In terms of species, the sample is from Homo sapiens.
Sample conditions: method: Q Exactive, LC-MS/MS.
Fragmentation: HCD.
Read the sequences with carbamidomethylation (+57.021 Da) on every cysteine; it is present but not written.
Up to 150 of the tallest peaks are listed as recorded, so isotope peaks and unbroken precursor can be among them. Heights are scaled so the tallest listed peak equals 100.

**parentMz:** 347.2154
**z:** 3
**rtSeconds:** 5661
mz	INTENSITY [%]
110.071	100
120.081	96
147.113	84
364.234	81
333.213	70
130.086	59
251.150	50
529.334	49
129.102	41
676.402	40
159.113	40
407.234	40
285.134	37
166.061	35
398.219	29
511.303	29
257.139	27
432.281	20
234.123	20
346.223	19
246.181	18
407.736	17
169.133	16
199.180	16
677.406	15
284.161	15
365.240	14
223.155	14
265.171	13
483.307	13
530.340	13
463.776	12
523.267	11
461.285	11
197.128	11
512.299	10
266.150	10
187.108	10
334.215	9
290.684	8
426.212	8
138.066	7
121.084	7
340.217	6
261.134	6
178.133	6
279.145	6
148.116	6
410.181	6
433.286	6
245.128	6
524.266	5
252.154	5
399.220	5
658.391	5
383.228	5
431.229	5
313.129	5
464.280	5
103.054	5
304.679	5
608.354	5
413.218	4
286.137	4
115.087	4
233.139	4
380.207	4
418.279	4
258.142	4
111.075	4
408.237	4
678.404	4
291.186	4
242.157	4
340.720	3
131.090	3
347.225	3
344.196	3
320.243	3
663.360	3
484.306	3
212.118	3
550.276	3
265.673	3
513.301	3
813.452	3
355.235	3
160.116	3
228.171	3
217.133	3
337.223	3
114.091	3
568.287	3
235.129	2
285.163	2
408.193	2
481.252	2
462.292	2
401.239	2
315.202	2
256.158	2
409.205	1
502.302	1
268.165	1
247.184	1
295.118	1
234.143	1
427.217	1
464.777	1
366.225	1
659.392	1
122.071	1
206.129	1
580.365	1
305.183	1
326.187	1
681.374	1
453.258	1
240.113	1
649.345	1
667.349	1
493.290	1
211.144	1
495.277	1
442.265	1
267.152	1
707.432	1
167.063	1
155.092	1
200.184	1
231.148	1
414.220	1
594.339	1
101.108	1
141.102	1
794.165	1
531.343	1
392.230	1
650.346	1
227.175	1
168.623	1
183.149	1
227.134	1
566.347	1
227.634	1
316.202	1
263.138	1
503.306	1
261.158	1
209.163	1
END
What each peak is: 101.108: immonium K, 110.071: immonium H, 111.075: immonium H 13C, 120.081: immonium F, 121.084: immonium F 13C, 129.102: y1-18, 130.086: y1-17, 131.090: y1-17 13C, 147.113: y1, 148.116: y1 13C, 159.113: int. VS-28, 160.116: int. VS-28 13C, 169.133: int. PV-28, 187.108: int. VS, 197.128: int. PV, 199.180: a2, 200.184: a2 13C, 209.163: b2-18, 217.133: int. FP-28, 223.155: int. IH-28, 227.175: b2, 228.171: y2-18, 245.128: int. FP, 246.181: y2, 247.184: y2 13C, 251.150: int. IH, 252.154: int. IH 13C, 256.158: b4^2, 257.139: int. HF-28, 258.142: int. HF-28 13C, 265.171: y5^2, 265.673: y5^2 13C, 266.150: int. PVS-18, 267.152: int. PVS-18 13C, 284.161: int. PVS, 285.134: int. HF, 285.163: int. PVS 13C, 286.137: int. HF 13C, 304.679: b5^2, 305.183: b5^2 13C, 315.202: y3-18, 333.213: y3, 334.215: y3 13C, 344.196: int. FPV, 364.234: b3, 365.240: b3 13C, 383.228: int. PVSV, 398.219: int. IHF, 399.220: int. IHF 13C, 407.234: y7^2, 407.736: y7^2 13C, 408.237: y7^2 13C2, 431.229: int. FPVS, 432.281: y4, 433.286: y4 13C, 463.776: y8^2, 464.280: y8^2 13C, 464.777: y8^2 13C2, 481.252: int. HFPV, 483.307: a4, 484.306: a4 13C, 493.290: b4-18, 511.303: b4, 529.334: y5, 530.340: y5 13C, 531.343: y5 13C2, 608.354: b5, 658.391: y6-18, 659.392: y6-18 13C, 676.402: y6, 677.406: y6 13C, 678.404: y6 13C2
Proposed sequence: LIHFPVSVK
Posterior probability: 0.99
Molecular formula: C51H82N12O11; Calculated mass: 1038.6226 Da; Residues the ladder does not order: none